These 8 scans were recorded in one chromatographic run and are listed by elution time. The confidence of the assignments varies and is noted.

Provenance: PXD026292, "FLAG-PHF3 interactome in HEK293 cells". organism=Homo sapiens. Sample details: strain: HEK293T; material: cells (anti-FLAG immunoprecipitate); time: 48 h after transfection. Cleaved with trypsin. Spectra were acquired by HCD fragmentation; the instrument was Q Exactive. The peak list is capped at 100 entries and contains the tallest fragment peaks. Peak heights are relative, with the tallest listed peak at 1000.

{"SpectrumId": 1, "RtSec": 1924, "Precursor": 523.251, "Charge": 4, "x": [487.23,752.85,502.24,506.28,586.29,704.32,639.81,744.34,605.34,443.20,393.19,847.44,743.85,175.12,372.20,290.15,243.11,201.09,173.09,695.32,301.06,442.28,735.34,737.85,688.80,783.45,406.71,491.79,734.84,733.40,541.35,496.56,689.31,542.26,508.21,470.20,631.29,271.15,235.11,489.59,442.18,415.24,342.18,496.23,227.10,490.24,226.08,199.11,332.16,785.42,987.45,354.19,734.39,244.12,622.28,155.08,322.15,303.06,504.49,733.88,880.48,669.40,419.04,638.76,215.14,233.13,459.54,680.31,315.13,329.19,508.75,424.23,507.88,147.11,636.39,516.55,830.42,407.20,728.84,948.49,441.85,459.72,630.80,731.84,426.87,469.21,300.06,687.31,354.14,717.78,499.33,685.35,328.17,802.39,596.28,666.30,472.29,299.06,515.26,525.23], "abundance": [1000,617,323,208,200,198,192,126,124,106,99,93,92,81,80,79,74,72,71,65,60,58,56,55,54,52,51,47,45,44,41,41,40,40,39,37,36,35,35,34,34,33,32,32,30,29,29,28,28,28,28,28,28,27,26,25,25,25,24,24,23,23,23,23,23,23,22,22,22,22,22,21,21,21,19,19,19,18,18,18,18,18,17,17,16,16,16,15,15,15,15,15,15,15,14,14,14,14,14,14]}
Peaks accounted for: nothing assigned
Peptide candidates: unassigned

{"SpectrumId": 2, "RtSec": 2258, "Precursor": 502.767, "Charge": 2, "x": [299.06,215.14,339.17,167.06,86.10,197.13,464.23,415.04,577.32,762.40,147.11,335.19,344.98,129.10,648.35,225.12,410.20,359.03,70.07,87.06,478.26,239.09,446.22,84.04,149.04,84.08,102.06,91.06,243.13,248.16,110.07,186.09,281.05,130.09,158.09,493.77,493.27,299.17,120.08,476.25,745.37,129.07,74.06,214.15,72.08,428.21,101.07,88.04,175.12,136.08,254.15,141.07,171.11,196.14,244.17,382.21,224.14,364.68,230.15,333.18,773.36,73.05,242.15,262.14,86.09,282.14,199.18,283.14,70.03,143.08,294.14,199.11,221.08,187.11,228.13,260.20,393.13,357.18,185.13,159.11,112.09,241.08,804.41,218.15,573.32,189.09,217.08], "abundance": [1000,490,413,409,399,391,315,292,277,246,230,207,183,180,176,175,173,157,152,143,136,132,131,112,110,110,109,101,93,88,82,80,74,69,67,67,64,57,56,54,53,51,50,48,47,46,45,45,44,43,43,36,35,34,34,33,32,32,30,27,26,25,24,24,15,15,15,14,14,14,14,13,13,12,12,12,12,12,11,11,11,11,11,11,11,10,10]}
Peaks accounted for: 215.14 a2; 339.17 b3-H2O; 86.10 immonium L/I; 464.23 y4; 577.32 y5; 762.40 y7; 147.11 y1; 335.19 y3; 129.10 y1-H2O; 648.35 y6; 225.12 b2-H2O; 410.20 b4-H2O; 87.06 immonium N; 446.22 y4-H2O; 84.04 immonium E-H2O; 84.08 immonium K-NH3; 102.06 a1; 243.13 b2; 248.16 y2; 186.09 internal NA; 130.09 y1-NH3; 158.09 internal NA-CO; 299.17 internal LNA; 745.37 y7-NH3; 74.06 immonium T; 428.21 b4; 230.15 y2-H2O; 228.13 internal LN; 357.18 b3; 185.13 internal AI; 189.09 internal ST; 217.08 internal ES
Peptide candidates:
1) Q[Deamidated]LNAIESTK (probable)
Formula: C42H73N11O17 | Residues whose order the peaks leave open: Q1-L2

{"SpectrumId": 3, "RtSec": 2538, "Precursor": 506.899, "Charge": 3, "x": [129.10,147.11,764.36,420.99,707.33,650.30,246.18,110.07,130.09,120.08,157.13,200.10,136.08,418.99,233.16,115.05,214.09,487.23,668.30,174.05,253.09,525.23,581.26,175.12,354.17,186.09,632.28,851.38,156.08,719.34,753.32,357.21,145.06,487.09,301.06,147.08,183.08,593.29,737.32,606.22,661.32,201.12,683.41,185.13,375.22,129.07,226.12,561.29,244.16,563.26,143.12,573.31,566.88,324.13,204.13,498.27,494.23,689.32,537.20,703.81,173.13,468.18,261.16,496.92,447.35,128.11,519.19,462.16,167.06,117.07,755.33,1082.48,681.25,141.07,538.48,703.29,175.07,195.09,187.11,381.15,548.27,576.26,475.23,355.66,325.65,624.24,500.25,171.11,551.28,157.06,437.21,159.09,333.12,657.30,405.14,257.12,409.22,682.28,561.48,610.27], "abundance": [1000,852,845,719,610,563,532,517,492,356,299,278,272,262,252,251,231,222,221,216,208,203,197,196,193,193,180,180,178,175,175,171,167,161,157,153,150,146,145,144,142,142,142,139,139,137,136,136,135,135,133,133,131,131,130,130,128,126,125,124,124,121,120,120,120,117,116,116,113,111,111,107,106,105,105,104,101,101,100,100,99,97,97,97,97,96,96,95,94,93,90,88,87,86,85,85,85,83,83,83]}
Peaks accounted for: 129.10 y1-H2O; 147.11 y1; 764.36 y7; 707.33 y6; 246.18 y2; 110.07 immonium H; 130.09 y1-NH3; 157.13 a2; 668.30 b7; 581.26 b6; 354.17 y6 2+; 851.38 y8; 357.21 y3-H2O; 593.29 y4; 737.32 b8-H2O; 185.13 b2; 375.22 y3; 563.26 b6-H2O; 324.13 internal ADH; 494.23 b5; 689.32 y6-H2O; 462.16 internal GGW[Dioxidation]E; 755.33 b8; 1082.48 y11; 703.29 y14 2+; 381.15 internal ADHG; 576.26 y4-NH3; 325.65 b7-H2O 2+; 437.21 b4; 159.09 immonium W; 333.12 internal GGW[Dioxidation]; 405.14 internal GW[Dioxidation]E; 409.22 a4; 610.27 y12 2+
Peptide candidates:
1) LADHGSSSGGGW[Dioxidation]EVK (probable)
Formula: C63H95N19O25 | Residues whose order the peaks leave open: none

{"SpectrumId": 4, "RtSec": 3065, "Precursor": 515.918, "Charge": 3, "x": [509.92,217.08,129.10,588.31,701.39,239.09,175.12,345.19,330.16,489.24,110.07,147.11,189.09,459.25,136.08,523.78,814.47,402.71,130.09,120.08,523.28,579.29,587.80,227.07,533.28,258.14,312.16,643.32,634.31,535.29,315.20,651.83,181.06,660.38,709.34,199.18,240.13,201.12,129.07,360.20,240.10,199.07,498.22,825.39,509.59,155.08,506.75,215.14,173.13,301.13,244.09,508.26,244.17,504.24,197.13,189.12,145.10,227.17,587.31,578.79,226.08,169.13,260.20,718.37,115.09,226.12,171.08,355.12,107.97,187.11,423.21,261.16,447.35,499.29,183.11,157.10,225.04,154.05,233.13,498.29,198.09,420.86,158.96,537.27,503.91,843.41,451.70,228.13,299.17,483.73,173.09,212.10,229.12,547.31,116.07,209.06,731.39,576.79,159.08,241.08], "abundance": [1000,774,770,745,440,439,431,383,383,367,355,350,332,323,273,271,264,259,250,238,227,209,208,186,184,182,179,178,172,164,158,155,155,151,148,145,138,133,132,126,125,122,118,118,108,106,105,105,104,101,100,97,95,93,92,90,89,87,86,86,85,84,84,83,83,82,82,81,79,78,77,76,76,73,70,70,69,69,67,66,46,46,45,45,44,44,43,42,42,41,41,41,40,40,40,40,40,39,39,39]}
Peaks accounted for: 509.92 p-H2O 3+; 175.12 y1; 345.19 y5 2+; 459.25 y7 2+; 402.71 y6 2+; 120.08 immonium F; 523.28 y8 2+; 579.29 y9-NH3 2+; 587.80 y9 2+; 227.07 b2-NH3; 533.28 y4; 643.32 y10-NH3 2+; 651.83 y10 2+; 709.34 y11 2+; 244.09 b2; 578.79 y9-H2O 2+; 226.08 b2-H2O; 355.12 b3-NH3
Peptide candidates:
1) QDQQ[Deamidated]QLDRPFNR (uncertain)
2) QDQ[Deamidated]QQLDRPFNR (outside chance)
3) QDQQQ[Deamidated]LDRPFNR (outside chance)

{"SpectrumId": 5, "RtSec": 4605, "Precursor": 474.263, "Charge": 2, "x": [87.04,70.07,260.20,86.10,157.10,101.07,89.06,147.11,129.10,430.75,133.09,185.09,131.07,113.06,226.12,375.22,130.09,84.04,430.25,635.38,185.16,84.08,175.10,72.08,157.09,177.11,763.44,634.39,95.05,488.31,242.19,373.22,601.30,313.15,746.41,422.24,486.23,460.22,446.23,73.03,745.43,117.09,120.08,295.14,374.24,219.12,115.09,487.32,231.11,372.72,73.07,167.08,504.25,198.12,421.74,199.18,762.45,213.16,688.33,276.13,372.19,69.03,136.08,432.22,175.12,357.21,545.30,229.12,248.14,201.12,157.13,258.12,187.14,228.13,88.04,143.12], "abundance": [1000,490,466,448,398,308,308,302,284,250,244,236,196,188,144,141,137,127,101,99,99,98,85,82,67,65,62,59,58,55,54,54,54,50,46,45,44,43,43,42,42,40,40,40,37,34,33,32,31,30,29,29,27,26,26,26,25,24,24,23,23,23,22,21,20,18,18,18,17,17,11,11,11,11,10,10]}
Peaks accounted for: 70.07 immonium P; 260.20 y2; 86.10 immonium L/I; 157.10 a2; 101.07 immonium Q; 147.11 y1; 129.10 y1-H2O; 430.75 y7 2+; 185.09 b2; 226.12 internal PQ; 375.22 y3; 130.09 y1-NH3; 84.04 immonium Q-NH3; 635.38 y5; 84.08 immonium K-NH3; 763.44 y6; 488.31 y4; 242.19 y2-H2O; 601.30 internal PQFIN[Deamidated]; 313.15 b3; 746.41 y6-NH3; 422.24 y7-NH3 2+; 460.22 b4; 120.08 immonium F; 295.14 b3-H2O; 167.08 b2-H2O; 198.12 internal PQ-CO; 688.33 b6; 276.13 internal QF; 432.22 a4; 357.21 y3-H2O; 229.12 internal IN[Deamidated]; 248.14 internal QF-CO; 201.12 internal IN[Deamidated]-CO
Peptide candidates:
1) SPQFIN[Deamidated]LK (secure)
Formula: C44H70N10O13 | Residues whose order the peaks leave open: none

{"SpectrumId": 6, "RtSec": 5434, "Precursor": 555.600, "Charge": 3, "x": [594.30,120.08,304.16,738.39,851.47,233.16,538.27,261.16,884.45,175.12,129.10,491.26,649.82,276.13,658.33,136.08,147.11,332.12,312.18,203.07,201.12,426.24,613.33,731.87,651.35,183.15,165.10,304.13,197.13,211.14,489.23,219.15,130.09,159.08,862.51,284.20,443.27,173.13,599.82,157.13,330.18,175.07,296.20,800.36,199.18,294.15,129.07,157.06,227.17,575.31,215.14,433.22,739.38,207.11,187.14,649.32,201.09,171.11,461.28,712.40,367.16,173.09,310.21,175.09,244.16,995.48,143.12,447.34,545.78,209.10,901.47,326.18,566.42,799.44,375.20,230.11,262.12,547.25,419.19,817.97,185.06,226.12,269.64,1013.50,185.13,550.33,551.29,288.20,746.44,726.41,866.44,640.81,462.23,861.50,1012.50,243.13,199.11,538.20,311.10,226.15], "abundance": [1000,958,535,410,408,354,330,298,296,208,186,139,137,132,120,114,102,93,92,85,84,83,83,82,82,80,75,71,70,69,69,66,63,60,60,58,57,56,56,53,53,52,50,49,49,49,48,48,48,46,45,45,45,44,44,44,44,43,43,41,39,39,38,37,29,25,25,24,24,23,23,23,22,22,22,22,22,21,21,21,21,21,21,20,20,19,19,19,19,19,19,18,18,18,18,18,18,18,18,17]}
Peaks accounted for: 594.30 y10 2+; 120.08 immonium F; 304.16 y2; 175.12 y1; 649.82 y11-NH3 2+; 658.33 y11 2+; 332.12 b3-H2O; 203.07 b2; 731.87 y12 2+; 489.23 y8 2+; 175.07 a2; 649.32 y11-H2O 2+; 419.19 y3; 185.06 b2-H2O
Peptide candidates:
1) N[Deamidated]SFQPISSLRDDER (secure)
Formula: C69H109N21O27 | Residues whose order the peaks leave open: N1-S2, P5-I6, S7-D11

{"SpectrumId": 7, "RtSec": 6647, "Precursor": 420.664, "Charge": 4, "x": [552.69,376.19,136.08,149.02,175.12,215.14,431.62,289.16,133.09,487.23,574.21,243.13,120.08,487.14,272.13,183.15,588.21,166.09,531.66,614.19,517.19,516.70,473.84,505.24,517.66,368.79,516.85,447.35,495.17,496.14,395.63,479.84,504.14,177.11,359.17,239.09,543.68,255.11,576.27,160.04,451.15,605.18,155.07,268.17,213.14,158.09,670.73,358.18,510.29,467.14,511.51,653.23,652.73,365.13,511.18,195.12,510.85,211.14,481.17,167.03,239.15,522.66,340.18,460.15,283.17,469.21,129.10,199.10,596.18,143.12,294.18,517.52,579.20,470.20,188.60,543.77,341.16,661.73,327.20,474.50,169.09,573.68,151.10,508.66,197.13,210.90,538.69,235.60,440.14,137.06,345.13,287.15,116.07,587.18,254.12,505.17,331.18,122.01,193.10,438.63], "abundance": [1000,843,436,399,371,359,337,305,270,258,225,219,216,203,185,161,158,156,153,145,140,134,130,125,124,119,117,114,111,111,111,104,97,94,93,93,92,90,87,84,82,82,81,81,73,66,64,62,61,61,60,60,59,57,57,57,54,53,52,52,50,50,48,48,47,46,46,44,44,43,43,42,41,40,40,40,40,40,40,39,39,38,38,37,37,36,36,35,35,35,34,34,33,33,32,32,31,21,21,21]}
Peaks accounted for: 376.19 y3; 136.08 immonium Y; 175.12 y1; 215.14 a2; 289.16 y2; 487.23 y4-H2O; 243.13 b2; 272.13 y2-NH3; 614.19 y10 2+; 505.24 y4; 504.14 y8 2+; 359.17 y3-NH3; 576.27 y5; 605.18 y10-H2O 2+; 268.17 internal PLG; 158.09 y1-NH3; 670.73 y11 2+; 358.18 y3-H2O; 510.29 b5; 365.13 y6 2+; 340.18 b3; 188.60 y3 2+; 661.73 y11-H2O 2+
Peptide candidates:
1) IEPLGYC[Methylthio]EDAESNR with a calcium ion in place of two protons (+37.947 Da) (unlocalised) (probable)

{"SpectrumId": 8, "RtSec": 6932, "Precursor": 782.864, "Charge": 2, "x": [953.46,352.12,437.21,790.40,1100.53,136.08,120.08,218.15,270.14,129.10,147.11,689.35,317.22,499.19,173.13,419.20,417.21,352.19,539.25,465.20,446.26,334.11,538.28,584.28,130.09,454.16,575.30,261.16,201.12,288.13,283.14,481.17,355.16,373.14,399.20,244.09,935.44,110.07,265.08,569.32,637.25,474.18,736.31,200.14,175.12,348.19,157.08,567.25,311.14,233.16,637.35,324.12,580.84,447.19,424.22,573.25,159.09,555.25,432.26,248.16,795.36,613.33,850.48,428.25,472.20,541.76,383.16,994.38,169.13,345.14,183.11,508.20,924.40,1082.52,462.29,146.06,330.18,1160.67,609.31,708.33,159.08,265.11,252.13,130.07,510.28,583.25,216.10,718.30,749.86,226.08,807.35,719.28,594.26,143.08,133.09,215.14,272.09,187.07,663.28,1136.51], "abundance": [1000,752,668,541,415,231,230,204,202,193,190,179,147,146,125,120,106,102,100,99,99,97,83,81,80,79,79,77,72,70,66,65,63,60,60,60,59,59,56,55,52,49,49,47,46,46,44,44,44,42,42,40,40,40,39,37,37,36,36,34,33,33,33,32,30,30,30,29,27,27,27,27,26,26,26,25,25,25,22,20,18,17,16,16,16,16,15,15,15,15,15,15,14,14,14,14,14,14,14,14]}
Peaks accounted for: 953.46 y8; 352.12 b3; 437.21 a4; 790.40 y7; 1100.53 y9; 136.08 immonium Y; 120.08 immonium F; 218.15 y2; 129.10 y1-H2O; 147.11 y1; 689.35 y6; 317.22 y3; 499.19 internal C[Trioxidation]SLF; 465.20 b4; 446.26 y4; 334.11 b3-H2O; 130.09 y1-NH3; 575.30 y5; 261.16 internal LF; 201.12 y2-NH3; 283.14 internal FY-CO; 373.14 internal NEE; 244.09 internal NE; 935.44 y8-H2O; 265.08 b2; 474.18 internal TNEE; 200.14 y2-H2O; 348.19 internal SLF; 311.14 internal FY; 233.16 internal LF-CO; 324.12 a3; 447.19 b4-H2O; 424.22 internal LFY; 428.25 y4-H2O; 472.20 internal NEEV; 541.76 y9-H2O 2+; 345.14 internal TNE; 508.20 internal YTNE; 1082.52 y9-H2O; 330.18 internal SLF-H2O; 216.10 internal TN; 226.08 internal NE-H2O; 594.26 b5-H2O
Peptide candidates:
1) LC[Trioxidation]SLFYTNEEVAK (probable)
Formula: C68H105N15O25S | Residues whose order the peaks leave open: L1-C2